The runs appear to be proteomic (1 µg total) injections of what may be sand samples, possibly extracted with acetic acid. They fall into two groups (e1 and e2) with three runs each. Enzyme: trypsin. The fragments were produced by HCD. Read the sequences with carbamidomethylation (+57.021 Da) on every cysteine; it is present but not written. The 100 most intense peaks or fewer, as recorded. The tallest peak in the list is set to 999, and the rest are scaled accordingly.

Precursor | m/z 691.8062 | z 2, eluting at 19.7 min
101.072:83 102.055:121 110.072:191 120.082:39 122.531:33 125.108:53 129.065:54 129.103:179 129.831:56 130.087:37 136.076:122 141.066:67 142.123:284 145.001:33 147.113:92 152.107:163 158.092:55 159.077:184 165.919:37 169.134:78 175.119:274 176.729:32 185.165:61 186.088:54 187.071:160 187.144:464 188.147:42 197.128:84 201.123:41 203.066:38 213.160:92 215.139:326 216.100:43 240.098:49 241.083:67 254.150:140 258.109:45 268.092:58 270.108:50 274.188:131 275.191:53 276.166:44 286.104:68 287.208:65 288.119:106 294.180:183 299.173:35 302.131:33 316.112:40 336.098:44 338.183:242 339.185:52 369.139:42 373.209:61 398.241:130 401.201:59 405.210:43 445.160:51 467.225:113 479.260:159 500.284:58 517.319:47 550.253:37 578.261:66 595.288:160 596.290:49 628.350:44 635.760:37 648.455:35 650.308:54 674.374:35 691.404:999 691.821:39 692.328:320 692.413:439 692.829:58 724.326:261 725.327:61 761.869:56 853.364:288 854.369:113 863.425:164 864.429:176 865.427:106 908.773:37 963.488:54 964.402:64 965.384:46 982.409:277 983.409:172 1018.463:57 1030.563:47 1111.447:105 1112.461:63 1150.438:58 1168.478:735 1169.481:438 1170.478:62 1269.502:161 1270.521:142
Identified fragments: y1 (175.119), y2 (338.183), y3 (467.225), y4 (595.288), y5 (724.326), y6 (853.364), y7 (982.409), y8 (1111.447), y9 (1168.478), b2 (215.139), b4 (401.201), y1-NH3 (158.092), y4-NH3 (578.261), y7-H2O (964.402), y7-NH3 (965.384), b2-H2O (197.128), b3-H2O (254.150), a2 (187.144), a4 (373.209), int TG-H2O (141.066), int TG (159.077), int GE (187.071), int EQ-H2O (240.098), int EQ (258.109), int TGE-H2O (270.108), int TGE (288.119), int GEE (316.112), int GEEE (445.160), imm. Q (101.072), imm. E (102.055), imm. Y (136.076), a2 M+1 (188.147), y2 M+1 (339.185), y4 M+1 (596.290), y5 M+1 (725.327), y6 M+1 (854.369), y7 M+1 (983.409), y9 M+1 (1169.481), y9 M+2 (1170.478)
Hits:
1) LTGEEEEQEYR [99%]
Modified residues: none; Formula: C57H87N15O25; Calculated monoisotopic mass: 1381.5998 Da; Error: -1.4 ppm; Intensity explained: 49%; Order not fixed by the main ion series: L1-T2